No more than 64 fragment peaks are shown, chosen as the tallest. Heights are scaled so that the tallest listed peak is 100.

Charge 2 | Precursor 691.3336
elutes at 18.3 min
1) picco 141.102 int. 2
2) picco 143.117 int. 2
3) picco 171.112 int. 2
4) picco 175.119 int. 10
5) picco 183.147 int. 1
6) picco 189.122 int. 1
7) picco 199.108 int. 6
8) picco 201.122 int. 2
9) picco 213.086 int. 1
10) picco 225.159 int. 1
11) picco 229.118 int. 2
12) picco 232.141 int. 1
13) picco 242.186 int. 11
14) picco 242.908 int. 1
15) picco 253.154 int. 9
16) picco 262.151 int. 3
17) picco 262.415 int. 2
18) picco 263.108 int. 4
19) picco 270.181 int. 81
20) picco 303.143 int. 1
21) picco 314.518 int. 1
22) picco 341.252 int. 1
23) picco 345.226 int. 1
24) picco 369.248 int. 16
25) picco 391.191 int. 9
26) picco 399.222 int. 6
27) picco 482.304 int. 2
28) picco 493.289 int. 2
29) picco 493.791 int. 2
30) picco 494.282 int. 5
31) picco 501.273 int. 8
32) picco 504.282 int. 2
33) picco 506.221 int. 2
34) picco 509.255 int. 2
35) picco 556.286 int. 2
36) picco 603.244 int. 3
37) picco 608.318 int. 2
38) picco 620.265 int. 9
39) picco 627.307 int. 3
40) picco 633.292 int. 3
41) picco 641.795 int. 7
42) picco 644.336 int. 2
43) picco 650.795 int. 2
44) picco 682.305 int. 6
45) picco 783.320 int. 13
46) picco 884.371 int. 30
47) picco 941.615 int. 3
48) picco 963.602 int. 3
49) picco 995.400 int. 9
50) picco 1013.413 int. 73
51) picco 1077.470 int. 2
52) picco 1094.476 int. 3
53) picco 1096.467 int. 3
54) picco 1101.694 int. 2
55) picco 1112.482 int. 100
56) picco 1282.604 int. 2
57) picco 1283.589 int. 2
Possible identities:
- [+42.0106]-VKVETYNDESR: strong, 85%
- VK[+42.0106]VETYNDESR: very weak, 15%
Formula: C58H92N16O23
Fragment assignments (first sequence): y1+ at 175.119, VE-CO internal at 201.122, VE internal at 229.118, a2+ at 242.186, b2-NH3+ at 253.154, y2+ at 262.151, b2+ at 270.181, a3+ at 341.252, b3+ at 369.248, y3+ at 391.191, y4+ at 506.221, y5+ at 620.265, y6+ at 783.320, y7+ at 884.371, y8-H2O+ at 995.400, y8+ at 1013.413, y9-H2O+ at 1094.476, y9+ at 1112.482

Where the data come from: organism=Homo sapiens. Experimental condition: run type: fraction series; strain: Jurkat; material: cell lysate; extract: ubiquitinated peptides (COFRADIC enrichment); method: Q Exactive. Protein digestion was performed with trypsin. The fragmentation method was HCD.